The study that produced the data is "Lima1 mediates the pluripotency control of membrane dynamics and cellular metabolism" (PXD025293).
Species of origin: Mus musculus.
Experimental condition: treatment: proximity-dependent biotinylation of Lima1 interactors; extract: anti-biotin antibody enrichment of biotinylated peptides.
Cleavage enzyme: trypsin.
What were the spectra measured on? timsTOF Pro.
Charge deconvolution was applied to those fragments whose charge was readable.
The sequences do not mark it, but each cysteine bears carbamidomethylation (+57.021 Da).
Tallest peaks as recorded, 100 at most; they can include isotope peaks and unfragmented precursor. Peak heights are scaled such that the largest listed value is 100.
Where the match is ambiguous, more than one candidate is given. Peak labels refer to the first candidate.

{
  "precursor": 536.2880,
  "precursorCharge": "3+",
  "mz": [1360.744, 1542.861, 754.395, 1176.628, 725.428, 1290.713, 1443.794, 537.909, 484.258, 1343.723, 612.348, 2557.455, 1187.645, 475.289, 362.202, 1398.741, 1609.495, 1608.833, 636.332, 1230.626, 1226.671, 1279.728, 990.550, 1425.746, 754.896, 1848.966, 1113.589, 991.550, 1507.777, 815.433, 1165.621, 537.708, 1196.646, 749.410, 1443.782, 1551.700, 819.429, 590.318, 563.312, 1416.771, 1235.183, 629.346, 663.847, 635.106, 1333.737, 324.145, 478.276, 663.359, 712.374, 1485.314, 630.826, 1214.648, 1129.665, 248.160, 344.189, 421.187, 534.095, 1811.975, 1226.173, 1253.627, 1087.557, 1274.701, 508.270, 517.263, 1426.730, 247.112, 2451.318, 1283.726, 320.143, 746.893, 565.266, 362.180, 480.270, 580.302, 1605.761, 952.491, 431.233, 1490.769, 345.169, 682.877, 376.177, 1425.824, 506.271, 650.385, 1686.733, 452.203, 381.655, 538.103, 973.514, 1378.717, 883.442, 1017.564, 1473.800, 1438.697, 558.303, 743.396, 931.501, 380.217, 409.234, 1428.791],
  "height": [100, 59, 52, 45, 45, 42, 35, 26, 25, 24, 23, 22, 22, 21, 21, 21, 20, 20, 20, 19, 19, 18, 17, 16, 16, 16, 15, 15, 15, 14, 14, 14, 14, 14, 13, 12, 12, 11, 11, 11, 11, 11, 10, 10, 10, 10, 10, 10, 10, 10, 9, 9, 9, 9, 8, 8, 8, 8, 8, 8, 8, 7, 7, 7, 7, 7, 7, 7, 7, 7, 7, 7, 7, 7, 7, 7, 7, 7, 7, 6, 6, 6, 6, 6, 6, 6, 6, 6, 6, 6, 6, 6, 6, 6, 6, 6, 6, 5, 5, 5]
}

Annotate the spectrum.
y2 +TK = 248.160 | y3 +N = 362.202 | y4 +I = 475.289 | y5 +H = 612.348 | y6 +L = 725.428 | y8 +HQ = 990.550 | y9 +W = 1176.628 | y11 +AL = 1360.744 | y12 +M(+15.99) = 1507.777 | y12^2 = 754.395 | b2 +VM(+15.99) = 247.112 | b4 +AL = 431.233 | y3-H2O = 344.189 | y8-NH3 = 973.514 | y9-NH3^2 = 580.302 | y11-NH3 = 1343.723 | y12-CH4SO = 1443.782 | y12-NH3 = 1490.769 | WHQ internal = 452.203 | LHIN internal = 478.276 | ALWH internal = 508.270 | y12^2+i = 754.896 | y8+i = 991.550

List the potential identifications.
VM(+15.99)ALWHQLHINTK
Chance of being right: 0.98

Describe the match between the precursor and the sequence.
Calc. m/z 536.2889, error -1.7 ppm.

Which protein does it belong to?
Microtubule-actin cross-linking factor 1, isoforms 1/2/3/4 (Macf1, Q9QXZ0), residues 943 to 955.

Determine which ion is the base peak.
The m/z 1360.744 peak is y11, meaning the last 11 residues (ALWHQLHINTK), charge 1+.

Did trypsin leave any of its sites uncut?
None present.